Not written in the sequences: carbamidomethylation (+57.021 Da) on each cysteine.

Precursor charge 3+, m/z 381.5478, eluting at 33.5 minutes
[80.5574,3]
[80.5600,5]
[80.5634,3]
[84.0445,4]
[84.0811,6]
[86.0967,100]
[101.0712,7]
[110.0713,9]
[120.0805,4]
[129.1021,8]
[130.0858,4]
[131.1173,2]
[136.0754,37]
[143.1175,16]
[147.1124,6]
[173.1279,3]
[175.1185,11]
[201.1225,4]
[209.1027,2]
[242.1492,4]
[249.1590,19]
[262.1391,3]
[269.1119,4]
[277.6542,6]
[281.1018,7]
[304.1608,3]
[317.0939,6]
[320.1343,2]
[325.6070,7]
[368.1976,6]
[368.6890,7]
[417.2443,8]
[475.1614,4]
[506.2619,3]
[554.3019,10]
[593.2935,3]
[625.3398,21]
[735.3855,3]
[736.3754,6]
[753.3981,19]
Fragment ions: y1 175.1185 | y2 304.1608 | y3 417.2443 | y4 554.3019 | y4 2+ 277.6542 | y5 625.3398 | y6 753.3981 | y6-H2O 735.3855 | y6-NH3 736.3754 | y6-H2O 2+ 368.1976 | y6-NH3 2+ 368.6890 | a2 249.1590 | internal AH 209.1027 | internal IQ 242.1492 | imm E-H2O 84.0445 | imm L/I 86.0967 | imm Q 101.0712 | imm H 110.0713 | imm Y 136.0754
Peptide call: IYIQAHIER
Probability: 99%
Modified residues: none
Molecular formula: C52H83N15O14
Monoisotopic mass: 1141.6244 Da
Matched intensity: 74%
Bonds covered: 6 of 8
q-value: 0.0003
Source protein: Protein kinase C beta type (PRKCB, P05126)
Observed mass: 1141.622 Da
Order not fixed by the main ion series: I1-I3

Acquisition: The sample comes from Bos taurus. Sample details: strain: TBL20 (BL20 infected with Theileria annulata Hissar); material: extracellular vesicles from culture supernatant; treatment: Theileria annulata infection; time: 12 hours conditioning; medium: RPMI with 20% EV-depleted fetal calf serum; extract: ultracentrifugation EV pellet, tryptic digest. Cleaved with trypsin. MS used: Q Exactive.